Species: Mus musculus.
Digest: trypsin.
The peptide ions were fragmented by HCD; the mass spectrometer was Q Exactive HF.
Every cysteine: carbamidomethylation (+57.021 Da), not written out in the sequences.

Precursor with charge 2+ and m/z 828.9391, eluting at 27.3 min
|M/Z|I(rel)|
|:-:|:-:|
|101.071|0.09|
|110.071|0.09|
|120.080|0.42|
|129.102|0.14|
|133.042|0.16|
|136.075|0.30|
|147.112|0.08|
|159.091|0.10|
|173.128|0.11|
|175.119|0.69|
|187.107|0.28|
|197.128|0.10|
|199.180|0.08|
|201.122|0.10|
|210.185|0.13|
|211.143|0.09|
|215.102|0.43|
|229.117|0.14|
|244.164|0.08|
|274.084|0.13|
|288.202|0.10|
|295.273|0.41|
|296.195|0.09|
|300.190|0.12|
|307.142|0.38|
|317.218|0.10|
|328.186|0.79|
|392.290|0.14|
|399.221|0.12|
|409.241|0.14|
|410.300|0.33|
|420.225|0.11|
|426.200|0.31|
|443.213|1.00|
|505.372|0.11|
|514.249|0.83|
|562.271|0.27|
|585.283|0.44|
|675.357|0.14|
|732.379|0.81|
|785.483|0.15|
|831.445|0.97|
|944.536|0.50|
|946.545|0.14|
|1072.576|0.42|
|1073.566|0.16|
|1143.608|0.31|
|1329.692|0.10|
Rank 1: (+27.99)-SVLDAAQIVGLNCLR (confidence 0.90)
PTMs: formylation on the N-terminus
Formula: C70H121N21O23S
Calculated monoisotopic mass: 1655.8665 Da
Precursor error: -1.7 ppm
Explained intensity: 64%
Bonds covered: 12 of 14
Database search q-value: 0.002
Protein match: Heat shock protein 105 kDa (Hsph1, Q61699)
Location: 155-169
Order taken from the database: S1-V2, N12-C13
Labelled peaks:
| m/z | ion |
|---|---|
| 101.071 | imm Q |
| 133.042 | imm C(cam) |
| 175.119 | y1 |
| 187.107 | a2 |
| 201.122 | internal LD-CO |
| 215.102 | b2 |
| 229.117 | internal LD |
| 288.202 | y2 |
| 300.190 | a3 |
| 328.186 | b3 |
| 399.221 | internal VLDA |
| 443.213 | b4 |
| 514.249 | b5 |
| 562.271 | y4 |
| 585.283 | b6 |
| 675.357 | y5 |
| 732.379 | y6 |
| 831.445 | y7 |
| 944.536 | y8 |
| 1072.576 | y9 |
| 1329.692 | y12 |